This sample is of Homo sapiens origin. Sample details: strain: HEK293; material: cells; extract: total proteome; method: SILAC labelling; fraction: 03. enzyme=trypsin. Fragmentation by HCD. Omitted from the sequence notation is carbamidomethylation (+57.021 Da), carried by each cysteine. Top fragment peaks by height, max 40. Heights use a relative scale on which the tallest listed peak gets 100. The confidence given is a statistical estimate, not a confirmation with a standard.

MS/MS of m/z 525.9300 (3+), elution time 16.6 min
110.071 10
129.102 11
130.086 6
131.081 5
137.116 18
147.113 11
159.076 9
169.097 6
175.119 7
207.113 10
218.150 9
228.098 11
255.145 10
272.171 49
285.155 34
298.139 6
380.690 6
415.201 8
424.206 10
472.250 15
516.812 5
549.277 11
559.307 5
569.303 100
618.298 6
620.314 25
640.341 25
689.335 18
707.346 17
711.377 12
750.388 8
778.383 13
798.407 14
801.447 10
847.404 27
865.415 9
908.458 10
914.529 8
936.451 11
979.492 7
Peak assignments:
569.303 y5
272.171 y2
285.155 y5++
847.404 b9-H2O
620.314 b6
640.341 y6
689.335 b7-H2O
707.346 b7
472.250 y4
798.407 y8
778.383 b8
711.377 y7
936.451 b10
549.277 b5
255.145 y2-NH3
424.206 b9-H2O++
908.458 a10
159.076 internal-AS
865.415 b9
750.388 a8
175.119 y1
169.097 internal-AP
380.690 b8-H2O++
298.139 internal-PAE
131.081 internal-AS-CO
Leading candidate: ARSYAASASAAPAEPR (90%)
Mass error: -7.6 ppm
Bonds covered: 10 of 15
Measured neutral mass: 1574.768 Da
Order not fixed by the main ion series: A1-A5, A13-E14